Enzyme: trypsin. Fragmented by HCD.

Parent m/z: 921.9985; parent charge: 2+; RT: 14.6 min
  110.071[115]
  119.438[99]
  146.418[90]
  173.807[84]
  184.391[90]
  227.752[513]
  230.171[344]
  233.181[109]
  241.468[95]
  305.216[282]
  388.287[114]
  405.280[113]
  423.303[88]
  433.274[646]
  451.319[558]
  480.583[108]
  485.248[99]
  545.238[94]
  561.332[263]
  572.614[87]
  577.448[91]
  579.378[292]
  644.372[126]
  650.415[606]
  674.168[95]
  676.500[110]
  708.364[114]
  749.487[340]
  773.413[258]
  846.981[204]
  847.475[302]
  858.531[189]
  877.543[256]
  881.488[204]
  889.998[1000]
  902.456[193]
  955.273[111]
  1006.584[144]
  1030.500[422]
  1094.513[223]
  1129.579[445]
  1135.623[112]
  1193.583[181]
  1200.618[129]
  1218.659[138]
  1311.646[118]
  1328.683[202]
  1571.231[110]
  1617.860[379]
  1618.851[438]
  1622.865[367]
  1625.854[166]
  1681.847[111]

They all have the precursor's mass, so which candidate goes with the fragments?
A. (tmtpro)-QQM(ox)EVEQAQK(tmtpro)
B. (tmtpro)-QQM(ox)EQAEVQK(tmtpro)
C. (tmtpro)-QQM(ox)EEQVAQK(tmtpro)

Answer: C
How many b and y ions does each candidate match? 9 for A, 7 for B and 12 for C.

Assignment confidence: 0.99
Peak annotations: y1 at 451.32; y2 at 579.38; y3 at 650.42; y4 at 749.49; y5 at 877.54; y6 at 1006.58; y7 at 1135.62; b1 at 433.27; b2 at 561.33; b3 at 708.36; b6 at 1094.51; b7 at 1193.58; y8-CH4SO at 1218.66; b3-CH4SO at 644.37; b4-CH4SO at 773.41; b5-CH4SO at 902.46; b7-CH4SO at 1129.58; b8-CH4SO at 1200.62; b9-CH4SO at 1328.68; a1 at 405.28; prec-CH4SO++ at 890.00; intact tag at 305.22